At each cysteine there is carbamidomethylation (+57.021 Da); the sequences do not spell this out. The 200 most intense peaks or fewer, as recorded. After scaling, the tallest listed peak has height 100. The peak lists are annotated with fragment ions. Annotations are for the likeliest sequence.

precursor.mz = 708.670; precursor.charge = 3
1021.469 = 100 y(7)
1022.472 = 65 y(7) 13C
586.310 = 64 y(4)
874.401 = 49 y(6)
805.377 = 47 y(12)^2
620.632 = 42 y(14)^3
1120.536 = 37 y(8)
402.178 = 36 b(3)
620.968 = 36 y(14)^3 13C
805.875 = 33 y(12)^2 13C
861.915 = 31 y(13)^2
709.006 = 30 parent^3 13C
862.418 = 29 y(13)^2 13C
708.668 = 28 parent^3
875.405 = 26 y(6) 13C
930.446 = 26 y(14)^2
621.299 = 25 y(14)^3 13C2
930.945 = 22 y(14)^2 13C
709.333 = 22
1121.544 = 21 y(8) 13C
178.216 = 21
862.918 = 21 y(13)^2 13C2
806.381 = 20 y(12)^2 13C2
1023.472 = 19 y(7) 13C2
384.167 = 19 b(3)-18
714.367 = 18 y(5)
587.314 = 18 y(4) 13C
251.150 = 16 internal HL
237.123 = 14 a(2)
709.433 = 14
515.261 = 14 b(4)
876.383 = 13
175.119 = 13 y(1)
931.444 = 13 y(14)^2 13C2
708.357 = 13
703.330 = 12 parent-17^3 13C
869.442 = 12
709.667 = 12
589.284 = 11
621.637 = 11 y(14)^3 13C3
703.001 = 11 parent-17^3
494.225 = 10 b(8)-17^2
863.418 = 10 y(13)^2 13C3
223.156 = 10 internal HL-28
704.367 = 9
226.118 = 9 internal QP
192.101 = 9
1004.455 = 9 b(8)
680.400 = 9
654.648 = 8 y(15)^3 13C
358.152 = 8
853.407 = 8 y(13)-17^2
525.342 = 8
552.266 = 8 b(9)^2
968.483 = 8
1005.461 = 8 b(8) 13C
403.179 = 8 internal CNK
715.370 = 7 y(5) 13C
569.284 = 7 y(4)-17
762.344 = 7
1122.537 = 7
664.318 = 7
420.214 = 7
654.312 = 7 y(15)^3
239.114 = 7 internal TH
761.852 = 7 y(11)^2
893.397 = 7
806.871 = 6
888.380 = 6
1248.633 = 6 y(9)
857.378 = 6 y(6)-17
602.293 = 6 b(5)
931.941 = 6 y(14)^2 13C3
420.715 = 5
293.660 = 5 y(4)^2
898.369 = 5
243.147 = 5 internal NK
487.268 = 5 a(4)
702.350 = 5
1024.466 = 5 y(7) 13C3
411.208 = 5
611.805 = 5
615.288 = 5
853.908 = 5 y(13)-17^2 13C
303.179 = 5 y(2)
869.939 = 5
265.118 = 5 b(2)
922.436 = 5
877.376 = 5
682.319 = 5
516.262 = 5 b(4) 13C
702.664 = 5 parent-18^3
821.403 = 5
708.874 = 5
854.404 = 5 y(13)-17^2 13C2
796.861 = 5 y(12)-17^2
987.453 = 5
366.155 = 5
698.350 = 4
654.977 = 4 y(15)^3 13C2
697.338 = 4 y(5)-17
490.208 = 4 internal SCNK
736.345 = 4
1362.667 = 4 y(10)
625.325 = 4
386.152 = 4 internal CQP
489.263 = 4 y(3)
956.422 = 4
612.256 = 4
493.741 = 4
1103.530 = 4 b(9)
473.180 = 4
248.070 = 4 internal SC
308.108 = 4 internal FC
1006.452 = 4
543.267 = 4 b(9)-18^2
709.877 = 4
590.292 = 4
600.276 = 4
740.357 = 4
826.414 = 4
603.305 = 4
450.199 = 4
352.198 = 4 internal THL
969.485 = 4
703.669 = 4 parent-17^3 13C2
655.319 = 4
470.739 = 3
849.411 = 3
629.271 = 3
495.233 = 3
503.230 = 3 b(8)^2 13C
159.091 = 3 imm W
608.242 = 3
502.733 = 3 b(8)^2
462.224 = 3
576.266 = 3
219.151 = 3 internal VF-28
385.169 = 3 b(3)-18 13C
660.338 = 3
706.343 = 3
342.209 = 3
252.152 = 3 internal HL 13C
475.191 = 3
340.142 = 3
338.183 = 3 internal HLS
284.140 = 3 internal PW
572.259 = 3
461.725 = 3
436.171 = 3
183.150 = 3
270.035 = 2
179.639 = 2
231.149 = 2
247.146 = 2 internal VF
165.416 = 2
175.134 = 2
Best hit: YTHLSCNKVFCQPWQR (almost certain)
Elemental formula: C94H138N28O25S2
Matched intensity: 75%
Bonds covered: 15 of 15
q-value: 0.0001
Observed mass: 2122.988 Da
Order not shown by the fragments: none

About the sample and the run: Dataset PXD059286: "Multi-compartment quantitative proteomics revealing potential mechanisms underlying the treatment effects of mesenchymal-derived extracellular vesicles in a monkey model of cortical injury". Organism: Macaca mulatta. Experimental condition: material: depleted plasma; health: cortical injury of primary motor cortex; time: 14 days after injury (before second infusion). Proteins were cut into peptides with trypsin. The mass spectrometer used was Orbitrap Fusion Lumos, with HCD as the fragmentation method.